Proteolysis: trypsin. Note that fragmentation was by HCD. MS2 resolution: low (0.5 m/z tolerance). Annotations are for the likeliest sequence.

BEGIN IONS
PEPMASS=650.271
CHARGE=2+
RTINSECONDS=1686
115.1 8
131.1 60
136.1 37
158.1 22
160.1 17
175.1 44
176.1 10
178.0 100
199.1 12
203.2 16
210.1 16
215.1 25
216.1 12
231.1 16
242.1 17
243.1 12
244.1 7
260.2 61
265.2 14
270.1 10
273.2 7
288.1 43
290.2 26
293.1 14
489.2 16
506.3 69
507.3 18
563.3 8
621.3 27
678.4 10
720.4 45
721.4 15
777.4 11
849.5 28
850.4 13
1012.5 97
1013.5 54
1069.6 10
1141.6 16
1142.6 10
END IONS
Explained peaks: 175.1: y1 | 290.2: y2 | 506.3: y4 | 621.3: y5 | 720.4: y6 | 849.5: y7 | 1012.5: y8 | 1141.6: y9 | 288.1: b2 | 158.1: y1-17 | 273.2: y2-17 | 489.2: y4-17 | 270.1: b2-18 | 131.1: a1 | 260.2: a2 | 136.1: imm. Y | 507.3: y4 13C | 721.4: y6 13C | 850.4: y7 13C | 1013.5: y8 13C | 1142.6: y9 13C
Best hit: (cam)-TEYEVDSEDR 50%; or TE(cam)YEVDSEDR 25%; or anything else 25%
Observed mass: 1298.527 Da